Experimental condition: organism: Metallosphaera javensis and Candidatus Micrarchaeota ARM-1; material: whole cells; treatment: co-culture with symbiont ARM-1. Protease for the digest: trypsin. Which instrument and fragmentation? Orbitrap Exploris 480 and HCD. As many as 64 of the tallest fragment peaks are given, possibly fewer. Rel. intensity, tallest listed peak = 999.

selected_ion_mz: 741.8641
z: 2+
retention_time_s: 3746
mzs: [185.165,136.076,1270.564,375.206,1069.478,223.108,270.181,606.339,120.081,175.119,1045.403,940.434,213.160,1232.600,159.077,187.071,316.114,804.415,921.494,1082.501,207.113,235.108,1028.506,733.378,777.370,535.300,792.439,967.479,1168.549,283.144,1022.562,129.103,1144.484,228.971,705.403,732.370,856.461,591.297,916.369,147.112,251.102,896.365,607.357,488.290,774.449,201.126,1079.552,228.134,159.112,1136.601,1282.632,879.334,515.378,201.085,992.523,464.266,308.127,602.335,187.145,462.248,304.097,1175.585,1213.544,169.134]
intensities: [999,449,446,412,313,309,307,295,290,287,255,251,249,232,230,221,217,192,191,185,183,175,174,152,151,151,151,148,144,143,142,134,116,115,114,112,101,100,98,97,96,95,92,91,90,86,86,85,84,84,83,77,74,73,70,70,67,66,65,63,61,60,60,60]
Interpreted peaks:
  147.112 y1
  375.206 y3
  488.290 y4
  602.335 y5
  733.378 y6
  804.415 y7
  967.479 y8
  1082.501 y9
  1213.544 y10
  1270.564 y11
  213.160 b2
  270.181 b3
  129.103 y1-H2O
  185.165 a2
  304.097 int. GMD
  136.076 imm Y
Sequence: VIGMDYAMNLPMK - 0.99
Calculated monoisotopic mass: 1481.7081 Da
Precursor error: +3.8 ppm
Bond coverage: 10 of 12
Order not fixed by the main ion series: V1-I2, P11-M12
Likely co-fragmented peptide: DAEVEYWEVMGR (2+, m/z 742.33): y1 175.119, b2 187.071, b3 316.114, y4 462.248, y6 777.370, y7 940.434, y8 1069.478, y9 1168.549